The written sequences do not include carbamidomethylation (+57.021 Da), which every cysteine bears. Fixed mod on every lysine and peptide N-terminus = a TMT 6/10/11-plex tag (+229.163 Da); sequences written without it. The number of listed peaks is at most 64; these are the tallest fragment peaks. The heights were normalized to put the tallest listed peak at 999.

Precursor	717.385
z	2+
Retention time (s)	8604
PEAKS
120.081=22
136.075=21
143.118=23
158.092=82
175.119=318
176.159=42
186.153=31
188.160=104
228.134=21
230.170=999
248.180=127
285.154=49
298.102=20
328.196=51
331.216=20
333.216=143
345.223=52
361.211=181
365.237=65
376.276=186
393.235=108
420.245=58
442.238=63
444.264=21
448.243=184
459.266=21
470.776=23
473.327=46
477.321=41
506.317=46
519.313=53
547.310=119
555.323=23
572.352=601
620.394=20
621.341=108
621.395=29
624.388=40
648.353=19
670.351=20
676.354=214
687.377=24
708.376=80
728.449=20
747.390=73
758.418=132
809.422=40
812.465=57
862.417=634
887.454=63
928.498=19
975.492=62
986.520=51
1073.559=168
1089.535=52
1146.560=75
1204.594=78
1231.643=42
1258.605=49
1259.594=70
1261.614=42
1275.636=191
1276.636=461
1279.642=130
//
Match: MSVEADINGLR [99%]
Modifications: only the fixed ones; Chemical formula: C57[13C]4H105N16[15N]O20S; Monoisotopic mass: 1432.7547 Da; Share of listed intensity explained: 66%; Cleavages seen: 10 of 10; Precursor neutral mass: 1432.755 Da
What each peak is:
| m/z | ion |
|---|---|
| 158.09 | y1-NH3 |
| 175.12 | y1 |
| 228.13 | int. IN |
| 230.17 | cleaved tag |
| 285.15 | int. ING |
| 328.20 | y3-NH3 |
| 333.22 | a1 |
| 345.22 | y3 |
| 361.21 | b1 |
| 420.25 | a2 |
| 442.24 | y4-NH3 |
| 448.24 | b2 |
| 459.27 | y4 |
| 519.31 | a3 |
| 547.31 | b3 |
| 555.32 | y5-NH3 |
| 572.35 | y5 |
| 670.35 | y6-NH3 |
| 676.35 | b4 |
| 687.38 | y6 |
| 708.38 | precursor-H2O 2+ |
| 747.39 | b5 |
| 758.42 | y7 |
| 862.42 | b6 |
| 887.45 | y8 |
| 975.49 | b7 |
| 986.52 | y9 |
| 1073.56 | y10 |
| 1089.54 | b8 |
| 1146.56 | b9 |
Likely co-fragmented peptide: YLDSTFTK (2+, m/z 716.91): y1 376.28, y2 477.32, b2 506.32, b3 621.34, y3 624.39, b5 809.42, y5 812.47

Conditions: Taxon: Homo sapiens. Recorded for this sample: material: lung tissue; clinical group: never-smoker lung adenocarcinoma without EGFR or ALK alteration; extract: tryptic peptides, high-pH reversed-phase fraction, global proteome; fraction: 9. Digestion protease: trypsin. The measurements used Q Exactive as the mass spectrometer and HCD for fragmentation.